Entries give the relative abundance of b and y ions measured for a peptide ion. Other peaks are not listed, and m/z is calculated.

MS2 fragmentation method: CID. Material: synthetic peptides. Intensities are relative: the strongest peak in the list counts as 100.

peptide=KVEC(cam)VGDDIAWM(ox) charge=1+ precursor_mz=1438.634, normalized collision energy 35
423.170 1 y3
517.244 1 b4
536.254 1 y4
616.312 6 b5
651.281 1 y5
673.334 3 b6
766.308 1 y6
788.361 28 b7
823.329 1 y7
903.388 39 b8
922.398 2 y8
1016.472 38 b9
1082.428 4 y9
1087.509 47 b10
1211.471 2 y10
1273.588 100 b11
1310.539 3 y11

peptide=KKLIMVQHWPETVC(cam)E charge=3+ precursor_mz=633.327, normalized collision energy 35
242.186 1 b4++
257.197 1 b2
308.091 18 y2
357.241 1 b6++
370.281 1 b3
407.159 1 y3
421.270 1 b7++
483.365 1 b4
489.799 1 b8++
508.207 1 y4
529.224 1 y8++
582.839 2 b9++
593.253 1 y9++
614.406 1 b5
637.250 1 y5
695.887 7 b11++
708.308 1 y11++
713.474 1 b6
734.303 1 y6
746.411 9 b12++
764.850 1 y12++
795.945 100 b13++
821.392 1 y13++
841.533 1 b7
875.960 46 b14++
885.439 3 y14++
920.382 1 y7
978.592 1 b8
1057.441 1 y8
1164.671 1 b9
1185.499 1 y9
1284.568 1 y10
1390.766 1 b11
1491.814 1 b12

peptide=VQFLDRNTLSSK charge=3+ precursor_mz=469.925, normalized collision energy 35
147.113 1 y1
161.092 1 y3++
228.134 9 b2
234.145 1 y2
268.158 1 y5++
321.177 1 y3
325.179 1 y6++
375.203 1 b3
380.211 1 b6++
403.230 1 y7++
434.261 1 y4
437.233 1 b7++
460.743 2 y8++
488.287 1 b4
517.285 7 y9++
535.309 1 y5
544.298 1 b9++
587.814 1 b10++
590.820 100 y10++
631.330 1 b11++
649.352 1 y6
654.849 11 y11++
759.415 1 b6
805.453 1 y7
873.458 1 b7
920.480 1 y8
974.505 1 b8
1087.589 1 b9

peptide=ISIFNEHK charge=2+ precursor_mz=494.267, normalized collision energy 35
147.113 3 y1
201.123 18 b2
264.132 1 y4++
284.172 7 y2
314.207 3 b3
337.666 3 y5++
394.208 63 y6++
413.214 4 y3
421.214 1 b7++
437.725 100 y7++
461.276 2 b4
527.257 25 y4
575.319 1 b5
674.326 86 y5
704.361 2 b6
787.410 71 y6
841.420 13 b7
874.442 34 y7

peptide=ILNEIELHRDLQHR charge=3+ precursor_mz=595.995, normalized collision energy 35
175.119 1 y1
220.622 1 y3++
227.175 4 b2
277.164 1 y4++
312.178 1 y2
341.218 1 b3
412.728 2 y6++
440.236 1 y3
470.261 2 b4
481.257 3 y7++
481.769 3 b8++
537.799 7 y8++
553.320 4 y4
559.819 2 b9++
583.345 2 b5
602.321 2 y9++
617.333 2 b10++
658.863 10 y10++
668.347 1 y5
673.875 1 b11++
712.388 1 b6
723.384 12 y11++
737.904 1 b12++
780.406 100 y12++
806.434 3 b13++
824.449 1 y6
825.472 1 b7
836.948 10 y13++
961.507 1 y7
962.531 1 b8
1203.634 1 y9
1233.659 1 b10
1346.743 1 b11
1474.801 1 b12

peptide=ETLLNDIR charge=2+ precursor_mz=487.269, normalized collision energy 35
175.119 7 y1
231.098 3 b2
259.140 1 y4++
288.203 19 y2
315.682 3 y5++
344.182 4 b3
372.224 17 y6++
403.230 42 y3
422.748 2 y7++
457.266 7 b4
517.273 100 y4
571.309 2 b5
630.357 34 y5
686.336 5 b6
743.441 11 y6
799.420 2 b7
844.489 1 y7

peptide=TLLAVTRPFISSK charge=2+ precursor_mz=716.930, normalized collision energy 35
215.139 11 b2
234.145 13 y2
321.177 15 y3
328.223 14 b3
378.242 15 b7++
399.260 11 b4
434.261 7 y4
468.269 2 y8++
498.329 4 b5
500.303 6 b9++
517.803 7 y9++
553.322 36 y10++
556.845 5 b10++
581.329 7 y5
599.376 5 b6
600.361 11 b11++
609.864 100 y11++
666.406 14 y12++
678.382 57 y6
755.477 59 b7
834.483 22 y7
852.530 4 b8
935.531 73 y8
999.599 18 b9
1034.599 51 y9
1105.636 57 y10
1112.683 46 b10
1199.715 24 b11
1218.720 34 y11
1286.747 39 b12